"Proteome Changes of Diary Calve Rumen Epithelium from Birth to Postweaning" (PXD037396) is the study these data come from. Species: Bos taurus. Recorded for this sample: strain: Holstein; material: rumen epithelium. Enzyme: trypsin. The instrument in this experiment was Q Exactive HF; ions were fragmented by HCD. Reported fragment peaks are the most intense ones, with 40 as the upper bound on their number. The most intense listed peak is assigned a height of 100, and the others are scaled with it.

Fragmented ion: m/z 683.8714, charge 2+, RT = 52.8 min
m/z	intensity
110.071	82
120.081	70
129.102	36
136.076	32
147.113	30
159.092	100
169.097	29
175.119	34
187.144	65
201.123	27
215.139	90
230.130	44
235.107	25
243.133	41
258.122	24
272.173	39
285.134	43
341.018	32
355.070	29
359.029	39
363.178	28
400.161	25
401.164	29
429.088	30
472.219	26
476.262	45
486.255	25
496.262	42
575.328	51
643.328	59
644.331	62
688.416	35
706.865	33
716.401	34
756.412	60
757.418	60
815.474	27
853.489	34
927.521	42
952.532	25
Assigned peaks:
853.489: y7
243.133: b2
486.255: b9-H2O^2
215.139: a2
363.178: internal PQH
401.164: internal EDGV
476.262: internal PQHL
575.328: internal PQHLV
688.416: internal PQHLVL
110.071: imm(H)
120.081: imm(F)
Sequence: IEDGVPQHLVLF (confidence 0.40); or something unlisted (confidence 0.60)